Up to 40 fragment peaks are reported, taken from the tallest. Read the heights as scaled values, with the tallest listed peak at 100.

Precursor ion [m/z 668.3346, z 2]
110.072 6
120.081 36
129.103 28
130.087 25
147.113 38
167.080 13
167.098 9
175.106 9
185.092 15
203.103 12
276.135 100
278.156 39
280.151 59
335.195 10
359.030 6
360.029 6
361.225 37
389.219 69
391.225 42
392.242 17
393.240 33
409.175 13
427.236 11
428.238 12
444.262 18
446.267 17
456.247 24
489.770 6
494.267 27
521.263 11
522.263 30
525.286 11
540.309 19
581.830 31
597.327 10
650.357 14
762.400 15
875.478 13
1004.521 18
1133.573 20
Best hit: TTEELNEALSTK (prob. 0.99)
Theoretical neutral mass: 1334.6565 Da; Protein match: Protein Hook homolog 3 (HOOK3, A0A8V0Y7B7); Taxon: Gallus gallus; Neutral mass: 1334.655 Da; Residues the ladder does not order: N6-L9, S10-T11
Marked peaks:
  147.113 y1
  335.195 y3
  762.400 y7
  875.478 y8
  1004.521 y9
  1133.573 y10
  203.103 b2
  129.103 y1-18
  130.087 y1-17
  185.092 b2-18
  175.106 a2

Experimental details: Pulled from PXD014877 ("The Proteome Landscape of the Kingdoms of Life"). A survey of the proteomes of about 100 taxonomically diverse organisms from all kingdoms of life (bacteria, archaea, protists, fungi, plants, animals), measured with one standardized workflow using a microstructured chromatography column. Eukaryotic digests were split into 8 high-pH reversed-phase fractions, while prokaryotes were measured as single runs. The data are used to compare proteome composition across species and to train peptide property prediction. The sample: organism: Gallus gallus; fraction: high-pH fraction 7. For digestion, trypsin was used. Setup: Q Exactive, HCD.